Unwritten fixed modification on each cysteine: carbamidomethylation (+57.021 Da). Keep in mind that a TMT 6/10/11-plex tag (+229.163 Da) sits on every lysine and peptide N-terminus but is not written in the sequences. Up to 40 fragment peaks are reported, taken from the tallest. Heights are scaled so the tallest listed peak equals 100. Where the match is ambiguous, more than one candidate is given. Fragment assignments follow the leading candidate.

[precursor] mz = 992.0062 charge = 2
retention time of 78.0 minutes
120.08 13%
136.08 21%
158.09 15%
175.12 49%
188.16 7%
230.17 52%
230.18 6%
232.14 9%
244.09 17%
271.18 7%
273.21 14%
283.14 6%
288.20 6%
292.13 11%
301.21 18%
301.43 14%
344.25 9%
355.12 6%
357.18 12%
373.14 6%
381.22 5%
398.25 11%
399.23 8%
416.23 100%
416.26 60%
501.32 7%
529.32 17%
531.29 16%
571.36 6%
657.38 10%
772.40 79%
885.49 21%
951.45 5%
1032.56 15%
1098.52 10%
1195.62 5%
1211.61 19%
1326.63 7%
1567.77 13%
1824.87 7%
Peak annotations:
* 175.12 = y1
* 288.20 = y2
* 416.26 = y3
* 531.29 = y4
* 951.45 = y7
* 1098.52 = y8
* 1211.61 = y9
* 1326.63 = y10
* 301.21 = b1
* 416.23 = b2
* 529.32 = b3
* 657.38 = b4
* 772.40 = b5
* 885.49 = b6
* 1032.56 = b7
* 1195.62 = b8
* 158.09 = y1-NH3
* 271.18 = y2-NH3
* 398.25 = y3-H2O
* 399.23 = y3-NH3
* 273.21 = a1
* 501.32 = a3
* 244.09 = internal-QD
* 292.13 = internal-YQ
* 355.12 = internal-QED-H2O
* 357.18 = internal-DIQ
* 373.14 = internal-QED
* 120.08 = Imm-F
* 136.08 = Imm-Y
* 230.17 = cleaved tag
Best candidate: ADIQDIFYQEDQIR (confident)
Monoisotopic mass: 1981.9948 Da
Mass error: +1.5 ppm
Backbone bonds with an ion: 12 of 13
From protein: Small ribosomal subunit protein mS23 (Mrps23, Q8VE22)
Location: 58-71
Measured neutral mass: 1981.998 Da

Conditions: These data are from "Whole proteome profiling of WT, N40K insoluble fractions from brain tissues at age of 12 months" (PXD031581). Sample source (organism): Mus musculus. Insoluble proteome of hippocampus from 12-month-old wild-type and N40K transgenic mice (splicing-related Alzheimer's disease model) was profiled to find protein changes in insoluble fractions. Samples were TMT-multiplexed and fractionated by basic pH reverse-phase chromatography before LC-MS/MS. Recorded for this sample: run type: fraction series; material: hippocampus; time: 12 months of age; extract: RIPA-insoluble fraction (8 M urea, 2% SDS); tmt mix: wild type and N40K transgenic; fraction: 36. The enzyme used for digestion was trypsin. Mass spectrometer: Q Exactive HF. Fragmentation method: HCD.